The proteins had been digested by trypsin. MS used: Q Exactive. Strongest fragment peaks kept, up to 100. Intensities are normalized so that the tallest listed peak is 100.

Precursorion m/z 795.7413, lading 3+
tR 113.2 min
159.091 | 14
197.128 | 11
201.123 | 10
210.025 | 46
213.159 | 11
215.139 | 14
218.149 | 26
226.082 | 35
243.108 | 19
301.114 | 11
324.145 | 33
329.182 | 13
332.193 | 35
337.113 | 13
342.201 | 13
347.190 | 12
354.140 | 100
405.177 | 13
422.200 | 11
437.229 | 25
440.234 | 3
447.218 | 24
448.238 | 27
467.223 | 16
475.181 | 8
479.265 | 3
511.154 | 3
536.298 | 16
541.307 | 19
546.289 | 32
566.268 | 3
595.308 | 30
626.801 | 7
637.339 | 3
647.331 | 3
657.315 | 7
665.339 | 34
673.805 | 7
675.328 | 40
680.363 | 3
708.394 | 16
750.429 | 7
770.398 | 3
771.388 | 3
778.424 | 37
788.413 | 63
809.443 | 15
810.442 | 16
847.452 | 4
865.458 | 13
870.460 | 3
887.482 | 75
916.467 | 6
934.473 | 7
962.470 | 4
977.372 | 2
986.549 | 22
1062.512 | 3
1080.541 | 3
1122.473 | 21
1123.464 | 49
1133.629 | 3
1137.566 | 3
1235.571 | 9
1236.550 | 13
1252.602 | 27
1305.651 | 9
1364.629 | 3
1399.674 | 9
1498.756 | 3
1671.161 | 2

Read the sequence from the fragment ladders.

With m/z 795.7413 and charge 3+, the precursor has a neutral mass of 2384.202 Da.

From a start of water plus a proton (19.018), the y ions read from the C-terminal end:
y ion 332.193: +313.175 = an open gap
y ion 447.218: +115.025 = D
y ion 546.289: +99.071 = V
y ion 675.328: +129.039 = E
y ion 788.413: +113.085 = L/I
y ion 887.482: +99.069 = V
y ion 986.549: +99.067 = V
y ion 1133.629: +147.080 = F
From the last y ion up to MH+: 1251.58 = an open gap

b series (read from the N-terminus; start 1.007, a proton):
b2 324.145: +323.138 = a gap that may be H + W (this step gives no order)
b3 437.229: +113.084 = L/I
b4 536.298: +99.069 = V
b5 665.339: +129.041 = E
b6 778.424: +113.085 = L/I
b7 865.458: +87.034 = S
b9 1080.541: +215.083 = a gap that may be N + T, or Q + S (this step gives no order)
b10 1137.566: +57.025 = G
b11 1252.602: +115.036 = D
b12 1399.674: +147.072 = F

Sequence with mass gaps: {323.138}LVELS{215.083}GDFVVLEVD{313.175}. Each L may be isoleucine.

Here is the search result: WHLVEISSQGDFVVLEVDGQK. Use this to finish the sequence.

323.138 = WH (calculated 323.138)
215.083 = SQ (calculated 215.091)
313.175 = GQK (calculated 313.175)
Peptide mass: 2384.201 Da (calculated).

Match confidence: 99%
Interpreted peaks: {"y8": 887.482, "y7": 788.413, "y6": 675.328, "b6": 778.424, "y3": 332.193, "b5": 665.339, "b2": 324.145, "y5": 546.289, "b11": 1252.602, "b3": 437.229, "y4": 447.218, "y9": 986.549, "b4": 536.298, "imm(W)": 159.091, "internal LVE": 342.201, "b7": 865.458, "internal QGD": 301.114, "internal LV": 213.159, "internal IS": 201.123, "b12": 1399.674, "y12": 1305.651, "b11-NH3": 1235.571, "y6-H2O": 657.315, "b8-H2O": 934.473, "b11²⁺": 626.801, "a6": 750.429, "y17-H2O²⁺": 916.467, "b7-H2O": 847.452, "y10": 1133.629, "b9": 1080.541, "y8-NH3": 870.460, "b5-H2O": 647.331, "b10": 1137.566, "internal HLVE": 479.265, "y7-NH3": 771.388, "y7-H2O": 770.398}